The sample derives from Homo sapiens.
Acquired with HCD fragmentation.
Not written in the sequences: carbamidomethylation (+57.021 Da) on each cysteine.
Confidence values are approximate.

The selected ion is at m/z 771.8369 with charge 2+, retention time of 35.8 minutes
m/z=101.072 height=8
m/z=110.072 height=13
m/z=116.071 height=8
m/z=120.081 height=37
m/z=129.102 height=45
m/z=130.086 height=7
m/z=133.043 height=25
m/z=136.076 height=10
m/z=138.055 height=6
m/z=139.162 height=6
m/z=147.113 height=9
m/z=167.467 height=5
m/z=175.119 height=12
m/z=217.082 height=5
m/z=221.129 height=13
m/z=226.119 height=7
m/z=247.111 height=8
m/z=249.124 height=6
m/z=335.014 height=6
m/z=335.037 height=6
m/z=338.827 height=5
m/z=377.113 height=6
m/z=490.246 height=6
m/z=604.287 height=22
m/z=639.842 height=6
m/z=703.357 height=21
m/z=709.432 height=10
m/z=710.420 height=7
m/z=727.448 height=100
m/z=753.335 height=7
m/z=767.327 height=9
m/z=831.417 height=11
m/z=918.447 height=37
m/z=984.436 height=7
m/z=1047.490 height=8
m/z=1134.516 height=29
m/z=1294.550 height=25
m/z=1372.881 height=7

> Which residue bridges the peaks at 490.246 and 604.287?
The distance between the peaks is 114.041, which fits the residue mass of asparagine (N), 114.043.

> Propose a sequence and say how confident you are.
{"FTCSESQVNSRPM": "secure, 99%"}

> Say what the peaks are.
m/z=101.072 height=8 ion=imm. Q
m/z=110.072 height=13 ion=none
m/z=116.071 height=8 ion=none
m/z=120.081 height=37 ion=imm. F
m/z=129.102 height=45 ion=none
m/z=130.086 height=7 ion=none
m/z=133.043 height=25 ion=imm. C(cam)
m/z=136.076 height=10 ion=none
m/z=138.055 height=6 ion=none
m/z=139.162 height=6 ion=none
m/z=147.113 height=9 ion=none
m/z=167.467 height=5 ion=none
m/z=175.119 height=12 ion=none
m/z=217.082 height=5 ion=none
m/z=221.129 height=13 ion=a2
m/z=226.119 height=7 ion=none
m/z=247.111 height=8 ion=y2
m/z=249.124 height=6 ion=b2
m/z=335.014 height=6 ion=none
m/z=335.037 height=6 ion=none
m/z=338.827 height=5 ion=none
m/z=377.113 height=6 ion=internal-CSE
m/z=490.246 height=6 ion=y4
m/z=604.287 height=22 ion=y5
m/z=639.842 height=6 ion=none
m/z=703.357 height=21 ion=y6
m/z=709.432 height=10 ion=none
m/z=710.420 height=7 ion=none
m/z=727.448 height=100 ion=none
m/z=753.335 height=7 ion=none
m/z=767.327 height=9 ion=none
m/z=831.417 height=11 ion=y7
m/z=918.447 height=37 ion=y8
m/z=984.436 height=7 ion=none
m/z=1047.490 height=8 ion=y9
m/z=1134.516 height=29 ion=y10
m/z=1294.550 height=25 ion=y11
m/z=1372.881 height=7 ion=none

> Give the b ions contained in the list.
b2.

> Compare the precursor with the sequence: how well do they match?
With a calculated m/z of 771.8374, the error comes to -0.7 ppm.

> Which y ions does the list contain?
y2, y4, y5, y6, y7, y8, y9, y10 and y11.

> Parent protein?
Cation-independent mannose-6-phosphate receptor (IGF2R, P11717), residues 1474 to 1486.